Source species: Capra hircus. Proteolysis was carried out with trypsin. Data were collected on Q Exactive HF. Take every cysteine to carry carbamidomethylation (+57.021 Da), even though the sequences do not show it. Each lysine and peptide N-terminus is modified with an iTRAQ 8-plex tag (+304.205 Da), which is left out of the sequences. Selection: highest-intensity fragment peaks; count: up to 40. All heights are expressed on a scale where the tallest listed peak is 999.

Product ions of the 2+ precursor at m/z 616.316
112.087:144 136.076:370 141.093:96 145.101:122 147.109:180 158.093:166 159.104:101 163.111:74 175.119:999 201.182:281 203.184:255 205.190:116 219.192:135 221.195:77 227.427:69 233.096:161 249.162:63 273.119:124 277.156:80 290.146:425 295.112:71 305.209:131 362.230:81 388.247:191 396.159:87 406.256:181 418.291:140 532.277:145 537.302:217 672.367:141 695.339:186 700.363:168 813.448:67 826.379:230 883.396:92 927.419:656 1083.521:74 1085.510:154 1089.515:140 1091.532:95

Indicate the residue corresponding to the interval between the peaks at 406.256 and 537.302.
It works out to 131.046, which fits methionine (M) (residue mass 131.040).

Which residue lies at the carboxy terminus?
Arginine, R.

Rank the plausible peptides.
TMYLEDR
Est. probability: 99%
Competing matches: -

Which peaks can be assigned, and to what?
immonium R-17 (112.087) | immonium Y (136.076) | y1-17 (158.093) | y1 (175.119) | int(YL-28) (249.162) | y2-17 (273.119) | int(YL) (277.156) | y2 (290.146) | int(MY) (295.112) | b1 (406.256) | y4 (532.277) | b2 (537.302) | a3 (672.367) | y5 (695.339) | b3 (700.363) | b4 (813.448) | y6 (826.379)

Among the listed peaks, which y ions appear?
y1, y2, y4, y5 and y6.

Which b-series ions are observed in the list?
b1, b2, b3 and b4.